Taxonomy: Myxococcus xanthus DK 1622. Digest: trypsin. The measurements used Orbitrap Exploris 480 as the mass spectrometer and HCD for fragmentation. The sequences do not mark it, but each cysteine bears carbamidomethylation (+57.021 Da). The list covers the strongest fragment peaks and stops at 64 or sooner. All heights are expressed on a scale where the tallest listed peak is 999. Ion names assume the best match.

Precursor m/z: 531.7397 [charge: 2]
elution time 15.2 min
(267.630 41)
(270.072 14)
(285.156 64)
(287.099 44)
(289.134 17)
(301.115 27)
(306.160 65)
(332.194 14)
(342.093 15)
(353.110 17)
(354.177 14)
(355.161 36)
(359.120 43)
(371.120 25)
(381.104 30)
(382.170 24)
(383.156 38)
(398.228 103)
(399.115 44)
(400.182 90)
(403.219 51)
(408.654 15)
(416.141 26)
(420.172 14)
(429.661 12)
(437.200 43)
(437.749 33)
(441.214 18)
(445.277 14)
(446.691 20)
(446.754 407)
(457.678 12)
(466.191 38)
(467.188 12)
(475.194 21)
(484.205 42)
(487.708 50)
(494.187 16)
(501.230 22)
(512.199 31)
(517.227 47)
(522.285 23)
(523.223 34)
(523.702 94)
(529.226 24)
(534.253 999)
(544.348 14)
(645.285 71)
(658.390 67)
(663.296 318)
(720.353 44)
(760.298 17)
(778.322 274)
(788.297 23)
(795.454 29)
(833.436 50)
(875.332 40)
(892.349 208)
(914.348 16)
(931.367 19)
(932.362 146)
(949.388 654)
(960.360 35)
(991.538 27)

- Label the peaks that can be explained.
  * 306.160 = y2 +MR
* 437.200 = y3 +M
* 534.253 = y4 +P
* 267.630 = y4²⁺
* 663.296 = y5 +E
* 778.322 = y6 +D
* 446.691 = y7²⁺ +N
* 949.388 = y8 +G
* 475.194 = y8²⁺
* 285.156 = b3 +LGN
* 400.182 = b4 +D
* 529.226 = b5 +E
* 289.134 = y2-NH3
* 420.172 = y3-NH3
* 517.227 = y4-NH3
* 645.285 = y5-H2O
* 875.332 = y7-NH3
* 932.362 = y8-NH3
* 466.191 = y8-H2O²⁺
* 382.170 = b4-H2O
* 383.156 = b4-NH3
* 512.199 = b5-NH3
* 501.230 = a5
* 523.223 = precursor-NH3²⁺
* 287.099 = internal GND
* 359.120 = internal NDE
* 416.141 = internal GNDE

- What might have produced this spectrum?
  LGNDEPMMR (prob. 99%)

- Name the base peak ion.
  The peak at m/z 534.253 is y4: the last 4 residues (PMMR), charge 1+.

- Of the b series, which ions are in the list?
  b3, b4 and b5.

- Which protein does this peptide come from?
  Protein RecA 2 (recA2, P48292), residues 30 to 38.

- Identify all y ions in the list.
  y2, y3, y4, y5, y6, y7 and y8.